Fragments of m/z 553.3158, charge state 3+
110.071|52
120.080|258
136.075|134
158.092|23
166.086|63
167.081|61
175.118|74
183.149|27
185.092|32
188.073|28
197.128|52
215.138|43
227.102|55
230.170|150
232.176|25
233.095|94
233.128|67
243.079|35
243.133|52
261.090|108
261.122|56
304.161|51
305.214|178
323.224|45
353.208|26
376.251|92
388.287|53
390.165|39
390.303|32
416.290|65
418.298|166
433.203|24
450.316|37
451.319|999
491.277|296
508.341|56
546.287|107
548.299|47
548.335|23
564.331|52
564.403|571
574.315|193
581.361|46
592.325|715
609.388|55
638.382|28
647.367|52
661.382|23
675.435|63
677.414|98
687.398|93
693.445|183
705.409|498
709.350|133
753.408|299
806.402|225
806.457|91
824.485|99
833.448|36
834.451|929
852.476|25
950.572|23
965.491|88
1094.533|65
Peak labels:
- 197.128: internal TL-H2O
- 215.138: internal TL
- 233.095: internal EM-CO
- 243.079: internal EM-H2O
- 243.133: internal LE
- 261.090: internal EM
- 305.214: intact tag
- 376.251: b1
- 451.319: y1
- 491.277: b2
- 564.331: a3
- 564.403: y2
- 574.315: b3-H2O
- 592.325: b3
- 675.435: y3-H2O
- 677.414: a4
- 687.398: b4-H2O
- 693.445: y3
- 705.409: b4
- 806.457: a5
- 824.485: y4
- 834.451: b5
- 965.491: b6
- 1094.533: b7
Top candidate: [TMTpro]-ADTLEMELK[TMTpro] (confidence 0.99)
Explained intensity: 67%; Backbone bonds with an ion: 8 of 8; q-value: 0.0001; Observed mass: 1656.926 Da; Residues whose order the peaks leave open: none

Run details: Organism(s): Mus musculus. The sample: material: chondrocytes; extract: total protein (unenriched); fraction: 10. The proteins were cleaved with trypsin. Measured on Orbitrap Fusion Lumos.